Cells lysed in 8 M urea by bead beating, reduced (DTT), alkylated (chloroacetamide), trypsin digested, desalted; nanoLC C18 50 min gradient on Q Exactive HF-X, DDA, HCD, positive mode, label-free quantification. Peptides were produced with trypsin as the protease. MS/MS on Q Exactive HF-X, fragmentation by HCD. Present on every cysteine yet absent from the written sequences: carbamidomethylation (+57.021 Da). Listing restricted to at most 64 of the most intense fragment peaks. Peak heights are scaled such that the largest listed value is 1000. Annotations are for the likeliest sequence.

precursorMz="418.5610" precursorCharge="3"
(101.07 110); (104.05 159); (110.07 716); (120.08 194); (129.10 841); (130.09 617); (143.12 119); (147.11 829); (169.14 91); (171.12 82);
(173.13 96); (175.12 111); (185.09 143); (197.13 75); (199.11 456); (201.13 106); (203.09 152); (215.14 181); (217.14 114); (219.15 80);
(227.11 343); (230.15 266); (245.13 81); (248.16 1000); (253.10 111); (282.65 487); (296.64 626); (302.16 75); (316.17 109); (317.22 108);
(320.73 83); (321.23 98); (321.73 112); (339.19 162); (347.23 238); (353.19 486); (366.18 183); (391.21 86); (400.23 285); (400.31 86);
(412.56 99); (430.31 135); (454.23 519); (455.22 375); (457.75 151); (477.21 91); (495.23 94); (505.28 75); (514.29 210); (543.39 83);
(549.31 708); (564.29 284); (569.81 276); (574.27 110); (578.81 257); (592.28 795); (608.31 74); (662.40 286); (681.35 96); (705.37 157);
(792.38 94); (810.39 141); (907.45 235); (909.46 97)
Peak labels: y1 at 147.11; y2 at 248.16; y3 at 347.23; y5 at 549.31; y6 at 662.40; y7 2+ at 400.23; y8 2+ at 457.75; y9 2+ at 514.29; y10 2+ at 578.81; b2 at 227.11; b4 at 455.22; b5 at 592.28; b5 2+ at 296.64; b6 at 705.37; b6 2+ at 353.19; b8 at 907.45; b8 2+ at 454.23; y1-H2O at 129.10; y1-NH3 at 130.09; y2-H2O at 230.15; y4-NH3 2+ at 201.13; y9-H2O 2+ at 505.28; y10-H2O 2+ at 569.81; b5-H2O at 574.27; a2 at 199.11; a5 at 564.29; prec-H2O 3+ at 412.56; int AV-CO at 143.12; int AV at 171.12; int MA at 203.09; int LM-CO at 217.14; int LM at 245.13; int DH at 253.10; int MAV at 302.16; int LMA at 316.17; int LDH at 366.18; int ELDH at 495.23; immonium M at 104.05; immonium H at 110.07
Call: PELDHLMAVTK (prob. 99%)
Modified residues: none; Chemical formula: C55H92N14O17S; Backbone bonds with an ion: 9 of 10; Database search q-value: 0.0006; Protein match: Methionine aminopeptidase (map, A0A7Z8D0P1); Protein positions: 117-127